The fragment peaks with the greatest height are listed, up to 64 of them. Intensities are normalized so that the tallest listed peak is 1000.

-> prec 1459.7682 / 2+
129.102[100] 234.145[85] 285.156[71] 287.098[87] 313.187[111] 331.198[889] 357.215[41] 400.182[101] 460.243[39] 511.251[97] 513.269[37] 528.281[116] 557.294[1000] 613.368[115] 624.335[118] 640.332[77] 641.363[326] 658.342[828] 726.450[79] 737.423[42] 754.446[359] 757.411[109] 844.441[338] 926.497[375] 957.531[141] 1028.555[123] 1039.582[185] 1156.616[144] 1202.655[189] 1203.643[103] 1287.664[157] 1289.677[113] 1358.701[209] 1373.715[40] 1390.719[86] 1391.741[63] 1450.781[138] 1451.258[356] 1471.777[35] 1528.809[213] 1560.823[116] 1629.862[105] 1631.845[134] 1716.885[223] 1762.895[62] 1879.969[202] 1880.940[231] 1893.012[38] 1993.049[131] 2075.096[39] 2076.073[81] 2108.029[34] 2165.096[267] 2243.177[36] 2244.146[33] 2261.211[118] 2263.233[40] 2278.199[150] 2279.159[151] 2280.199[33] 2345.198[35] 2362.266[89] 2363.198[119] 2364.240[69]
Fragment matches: 129.10: y1-H2O, 234.15: y2, 285.16: internal NGI, 287.10: internal DNG, 313.19: y3-H2O, 331.20: y3, 357.22: b3, 400.18: internal DNGI, 460.24: y4, 511.25: b5-NH3, 528.28: b5, 557.29: y5, 613.37: a6, 624.34: b6-NH3, 640.33: y6-H2O, 641.36: b6, 658.34: y6, 726.45: a7, 737.42: b7-NH3, 754.45: b7, 757.41: y7, 844.44: y8, 926.50: b9, 957.53: y9, 1028.56: y10, 1039.58: b10, 1156.62: y11, 1202.66: b11, 1287.66: y12, 1289.68: b12, 1358.70: y13, 1373.72: b13-NH3, 1390.72: b13, 1450.78: precursor-H2O^2+, 1451.26: precursor-NH3^2+, 1471.78: y14, 1528.81: y15, 1560.82: b15, 1629.86: y16, 1631.85: b16, 1716.89: y17, 1762.90: b17, 1879.97: y18, 1993.05: y19, 2075.10: b20, 2108.03: y20, 2165.10: y21, 2243.18: b22-H2O, 2244.15: b22-NH3, 2261.21: b22, 2278.20: y22, 2345.20: b23-NH3, 2362.27: b23
Top hit: IKDNGIIGDIYSTGLAMQALSVTPEPSK (prob. 99%)
Calculated monoisotopic mass: 2917.5107 Da
Precursor error: +3.8 ppm
Cleavages seen: 23 of 27
Protein: Cobalamin binding intrinsic factor (CBLIF, P27352)
Position in protein: 214-241
Taxon: Homo sapiens
Observed mass: 2917.522 Da
Order taken from the database: I1-D3, N4-G5, S27-K28

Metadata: Sample organism: Homo sapiens. The proteins were cleaved with trypsin. The fragmentation method was HCD.